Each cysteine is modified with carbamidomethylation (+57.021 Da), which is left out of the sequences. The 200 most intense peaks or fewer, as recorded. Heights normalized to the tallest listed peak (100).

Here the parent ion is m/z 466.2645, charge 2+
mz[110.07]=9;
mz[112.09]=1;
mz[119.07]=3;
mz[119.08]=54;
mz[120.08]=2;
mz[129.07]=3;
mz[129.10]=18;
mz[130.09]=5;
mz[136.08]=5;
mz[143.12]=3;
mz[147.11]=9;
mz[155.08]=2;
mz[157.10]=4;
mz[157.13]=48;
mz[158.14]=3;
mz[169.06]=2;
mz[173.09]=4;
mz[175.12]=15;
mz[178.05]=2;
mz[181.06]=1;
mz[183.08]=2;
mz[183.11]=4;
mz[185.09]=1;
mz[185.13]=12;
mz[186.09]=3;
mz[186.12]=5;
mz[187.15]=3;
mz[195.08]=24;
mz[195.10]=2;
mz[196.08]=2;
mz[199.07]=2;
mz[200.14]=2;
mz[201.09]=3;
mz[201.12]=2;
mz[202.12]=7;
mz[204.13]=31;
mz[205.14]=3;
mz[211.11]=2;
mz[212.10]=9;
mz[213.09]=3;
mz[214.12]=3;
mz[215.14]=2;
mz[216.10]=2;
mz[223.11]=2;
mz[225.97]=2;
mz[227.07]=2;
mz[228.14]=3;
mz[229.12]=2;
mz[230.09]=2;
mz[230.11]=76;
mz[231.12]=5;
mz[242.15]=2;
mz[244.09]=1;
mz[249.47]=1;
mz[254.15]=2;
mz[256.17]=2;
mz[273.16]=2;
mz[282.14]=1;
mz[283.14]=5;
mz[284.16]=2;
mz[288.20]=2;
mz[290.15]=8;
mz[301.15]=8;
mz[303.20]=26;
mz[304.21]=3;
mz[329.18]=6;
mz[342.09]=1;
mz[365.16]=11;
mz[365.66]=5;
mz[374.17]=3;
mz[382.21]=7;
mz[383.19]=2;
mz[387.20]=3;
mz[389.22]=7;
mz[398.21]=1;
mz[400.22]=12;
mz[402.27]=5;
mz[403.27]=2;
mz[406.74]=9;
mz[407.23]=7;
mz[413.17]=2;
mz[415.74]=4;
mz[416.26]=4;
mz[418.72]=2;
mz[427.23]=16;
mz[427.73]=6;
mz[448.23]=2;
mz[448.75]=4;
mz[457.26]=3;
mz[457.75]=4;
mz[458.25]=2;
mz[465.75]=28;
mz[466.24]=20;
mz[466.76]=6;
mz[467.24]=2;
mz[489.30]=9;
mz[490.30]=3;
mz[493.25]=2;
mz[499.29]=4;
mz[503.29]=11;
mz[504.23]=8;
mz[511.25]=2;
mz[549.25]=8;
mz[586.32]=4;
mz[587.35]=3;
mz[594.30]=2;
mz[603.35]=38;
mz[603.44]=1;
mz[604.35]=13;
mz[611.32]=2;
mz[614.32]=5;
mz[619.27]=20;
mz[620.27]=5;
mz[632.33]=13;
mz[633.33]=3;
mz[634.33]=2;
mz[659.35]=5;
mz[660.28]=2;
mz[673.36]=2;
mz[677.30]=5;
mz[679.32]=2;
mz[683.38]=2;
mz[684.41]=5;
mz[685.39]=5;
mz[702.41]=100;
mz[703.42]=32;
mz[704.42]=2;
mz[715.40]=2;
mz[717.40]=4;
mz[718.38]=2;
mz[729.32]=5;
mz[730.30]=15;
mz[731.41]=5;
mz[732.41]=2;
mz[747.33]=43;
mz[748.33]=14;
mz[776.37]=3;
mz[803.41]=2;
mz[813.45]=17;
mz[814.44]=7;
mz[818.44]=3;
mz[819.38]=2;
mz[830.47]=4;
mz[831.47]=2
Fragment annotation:
y1 147.11
y2 204.13
y3 303.20
y4 402.27
y5 489.30
y6 603.35
y7 702.41
y8 830.47
y8(2+) 415.74
b2 230.11
b3 329.18
y1-18 129.10
y1-17 130.09
y2-18 186.12
y6-17 586.32
y7-18 684.41
y7-17 685.39
y8-17 813.45
y8-18(2+) 406.74
b2-18 212.10
b2-17 213.09
b6-18 611.32
a2 202.12
precursor-18(2+) 457.26
precursor-17(2+) 457.75
internal QV-28 200.14
internal VN 214.12
internal QV 228.14
internal VNS-18 283.14
internal VNS 301.15
internal VNSV 400.22
y2 isotope 205.14
b2 isotope 231.12
y3 isotope 304.21
y4 isotope 403.27
y8-18(2+) isotope 407.23
precursor-17(2+) isotope 458.25
y5 isotope 490.30
y6 isotope 604.35
y7 isotope 703.42
y7 2nd isotope 704.42
y8-17 isotope 814.44
y8 isotope 831.47
Candidate sequences:
1. TQVNSVVGK [0.99]
Mods: none; Chemical formula: C39H70N12O14; Calculated monoisotopic mass: 930.5134 Da; Intensity explained: 46%; Cleavages seen: 8 of 8; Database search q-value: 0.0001; Observed mass: 930.514 Da; Residues the ladder does not order: none
Probably co-isolated: GVVQGGMER/2 at m/z 466.73, with b2 157.10, y1 175.12, b3 256.17, y5 549.25, y6 677.30, y7 776.37

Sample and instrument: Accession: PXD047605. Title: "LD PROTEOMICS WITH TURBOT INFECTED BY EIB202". The sample comes from Scophthalmus maximus. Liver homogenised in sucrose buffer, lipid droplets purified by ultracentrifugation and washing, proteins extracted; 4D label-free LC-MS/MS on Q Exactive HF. Sample conditions: material: liver lipid droplets; time: 48 hours post-injection; treatment: PBS injection (control). Protein cleavage by trypsin. Tandem mass spectra were obtained on Q Exactive HF by means of HCD fragmentation.